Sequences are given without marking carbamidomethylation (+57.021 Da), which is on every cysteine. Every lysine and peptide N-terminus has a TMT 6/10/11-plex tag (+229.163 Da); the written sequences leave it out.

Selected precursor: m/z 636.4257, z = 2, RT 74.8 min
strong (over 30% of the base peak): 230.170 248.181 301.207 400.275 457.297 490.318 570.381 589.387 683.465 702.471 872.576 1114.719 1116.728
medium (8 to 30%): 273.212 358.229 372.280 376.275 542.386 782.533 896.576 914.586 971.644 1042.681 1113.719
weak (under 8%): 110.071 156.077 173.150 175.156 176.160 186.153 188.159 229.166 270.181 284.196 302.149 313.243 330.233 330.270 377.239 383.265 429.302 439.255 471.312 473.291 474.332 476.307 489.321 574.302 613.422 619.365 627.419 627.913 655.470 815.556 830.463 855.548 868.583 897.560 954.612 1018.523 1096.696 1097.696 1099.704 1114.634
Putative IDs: {"AVGIIVNK": 0.99}
Modified residues: only the fixed ones | Formula: C53[13C]8H108N12[15N]2O14 | Monoisotopic mass: 1270.8379 Da | Intensity explained: 73% | Bonds covered: 7 of 7 | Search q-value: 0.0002 | Species: Mus musculus | Cleavage: one end was not made by the enzyme
Fragment annotation:
230.170: whole tag
270.181: int VGI
273.212: a1
284.196: int GII
301.207: b1
372.280: a2
376.275: y1
383.265: int VGII
400.275: b2
429.302: a3
457.297: b3
473.291: y2-NH3
490.318: y2
542.386: a4
570.381: b4
589.387: y3
627.419: prec-H2O++
627.913: prec-NH3++
655.470: a5
683.465: b5
702.471: y4
782.533: b6
815.556: y5
855.548: y6-NH3
868.583: a7
872.576: y6
896.576: b7
954.612: y7-NH3
971.644: y7

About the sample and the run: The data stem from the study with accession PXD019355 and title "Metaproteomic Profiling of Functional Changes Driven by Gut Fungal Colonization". The sample was sourced from Mus musculus. Jejunal tissue lysed by bead-beating, trypsin digested, TMT 6-plex labelled, C18 nanoLC 120 min gradient, Orbitrap Fusion Lumos with MS2 and MS3 (SPS) acquisition. Sample details: material: jejunal tissue. Digestion protease: trypsin. Instrument: Orbitrap Fusion Lumos, HCD.